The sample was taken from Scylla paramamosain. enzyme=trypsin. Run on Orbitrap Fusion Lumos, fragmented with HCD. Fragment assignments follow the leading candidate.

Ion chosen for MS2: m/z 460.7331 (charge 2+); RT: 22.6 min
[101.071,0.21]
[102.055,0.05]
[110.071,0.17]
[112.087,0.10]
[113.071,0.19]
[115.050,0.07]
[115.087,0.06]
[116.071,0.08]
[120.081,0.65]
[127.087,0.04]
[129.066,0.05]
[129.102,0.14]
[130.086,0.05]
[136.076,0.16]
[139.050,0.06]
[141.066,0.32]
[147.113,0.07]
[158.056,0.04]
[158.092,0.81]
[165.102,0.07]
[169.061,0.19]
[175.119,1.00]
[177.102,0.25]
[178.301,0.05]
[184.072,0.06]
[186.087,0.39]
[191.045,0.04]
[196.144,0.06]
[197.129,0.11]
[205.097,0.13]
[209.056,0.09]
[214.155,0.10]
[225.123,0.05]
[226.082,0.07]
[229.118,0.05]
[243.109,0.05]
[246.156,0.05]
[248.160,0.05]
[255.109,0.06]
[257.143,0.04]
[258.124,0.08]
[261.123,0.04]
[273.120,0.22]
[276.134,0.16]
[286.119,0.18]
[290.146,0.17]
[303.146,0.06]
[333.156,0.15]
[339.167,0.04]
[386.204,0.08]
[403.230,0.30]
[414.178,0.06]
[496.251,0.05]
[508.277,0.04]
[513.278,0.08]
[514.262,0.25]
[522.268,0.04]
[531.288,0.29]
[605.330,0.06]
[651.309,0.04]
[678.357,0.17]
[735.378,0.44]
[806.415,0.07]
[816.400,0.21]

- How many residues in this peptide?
  Number of residues: 8.

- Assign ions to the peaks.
  175.119 (y1) | 158.092 (a2) | 120.081 (imm. F) | 735.378 (y6) | 186.087 (b2) | 403.230 (y3) | 531.288 (y4) | 514.262 (y4-NH3) | 177.102 (GF-CO internal) | 273.120 (y2-NH3) | 101.071 (imm. Q) | 169.061 (b2-NH3) | 290.146 (y2) | 678.357 (y5) | 276.134 (FQ internal) | 333.156 (GFQ internal) | 205.097 (GF internal) | 112.087 (imm. R-NH3) | 386.204 (y3-NH3) | 513.278 (y4-H2O) | 806.415 (y7) | 226.082 (b3-NH3) | 129.066 (AG internal) | 243.109 (b3) | 229.118 (ID internal) | 257.143 (y4-H2O(2+))

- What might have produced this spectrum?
  NAGFQIDR
Estimated probability: 99%
Other possibilities: -

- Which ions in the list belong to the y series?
  y1, y2, y3, y4, y5, y6 and y7.

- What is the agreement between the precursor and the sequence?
  The m/z should be 460.7329 in theory, so the error is +0.5 ppm.

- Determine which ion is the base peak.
  The peak at m/z 175.119 comes from y1, that is, the last residue (R), charge 1+.